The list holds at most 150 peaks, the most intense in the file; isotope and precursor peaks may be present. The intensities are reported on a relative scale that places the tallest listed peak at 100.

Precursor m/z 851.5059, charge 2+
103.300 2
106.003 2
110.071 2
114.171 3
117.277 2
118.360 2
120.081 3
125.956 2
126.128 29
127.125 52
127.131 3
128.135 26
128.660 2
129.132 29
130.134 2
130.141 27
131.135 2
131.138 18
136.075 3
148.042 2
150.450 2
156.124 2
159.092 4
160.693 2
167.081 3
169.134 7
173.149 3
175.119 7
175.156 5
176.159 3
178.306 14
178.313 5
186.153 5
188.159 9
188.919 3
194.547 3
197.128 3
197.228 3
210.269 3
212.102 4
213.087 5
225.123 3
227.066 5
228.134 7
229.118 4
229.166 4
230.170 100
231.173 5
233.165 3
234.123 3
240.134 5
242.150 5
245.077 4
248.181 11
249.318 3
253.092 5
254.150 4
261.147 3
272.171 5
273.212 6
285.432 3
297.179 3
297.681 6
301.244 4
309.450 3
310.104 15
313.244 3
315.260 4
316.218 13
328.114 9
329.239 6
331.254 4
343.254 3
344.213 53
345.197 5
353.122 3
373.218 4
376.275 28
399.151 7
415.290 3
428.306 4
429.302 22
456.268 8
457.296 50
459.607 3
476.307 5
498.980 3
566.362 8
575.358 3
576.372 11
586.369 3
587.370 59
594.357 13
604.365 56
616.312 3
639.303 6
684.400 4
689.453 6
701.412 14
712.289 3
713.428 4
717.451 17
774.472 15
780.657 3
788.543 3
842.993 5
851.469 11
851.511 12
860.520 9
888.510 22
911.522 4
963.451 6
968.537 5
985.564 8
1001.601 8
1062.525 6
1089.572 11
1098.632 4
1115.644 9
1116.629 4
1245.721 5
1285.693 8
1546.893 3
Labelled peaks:
- 376.275: y1
- 587.370: y3
- 701.412: y4
- 985.564: y7
- 1098.632: y8
- 1245.721: y9
- 344.213: b1
- 457.296: b2
- 604.365: b3
- 717.451: b4
- 774.472: b5
- 888.510: b6
- 1001.601: b7
- 1115.644: b8
- 911.522: y6-NH3
- 968.537: y7-NH3
- 316.218: a1
- 429.302: a2
- 576.372: a3
- 689.453: a4
- 860.520: a6
- 842.993: precursor-NH3^2
- 851.511: precursor^2
- 212.102: int. NP
- 228.134: int. NL
- 120.081: imm F
- 230.170: intact tag
- 126.128: tag reporter
- 127.125: tag reporter
- 127.131: tag reporter
- 128.135: tag reporter
- 129.132: tag reporter
- 130.134: tag reporter
- 130.141: tag reporter
- 131.135: tag reporter
- 131.138: tag reporter
- 231.173: intact tag isotope
Suggested sequence: (tmt)-NLFIGNLNPNK(tmt) [almost certain, 99%]
Monoisotopic mass: 1700.9979 Da | Matched intensity: 65% | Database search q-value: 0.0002 | From protein: Nucleolin (Ncl, P09405) | Protein positions: 310-320 | Neutral mass: 1700.997 Da | Termini: one end was not made by the enzyme | Residues whose order the peaks leave open: P9-N10

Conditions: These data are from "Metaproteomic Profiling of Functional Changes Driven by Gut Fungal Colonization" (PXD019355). Sample organism: Mus musculus. Experimental condition: material: jejunal tissue. Enzymatic digestion was performed using trypsin. The fragmentation method was HCD, and the measurements were made on Orbitrap Fusion Lumos.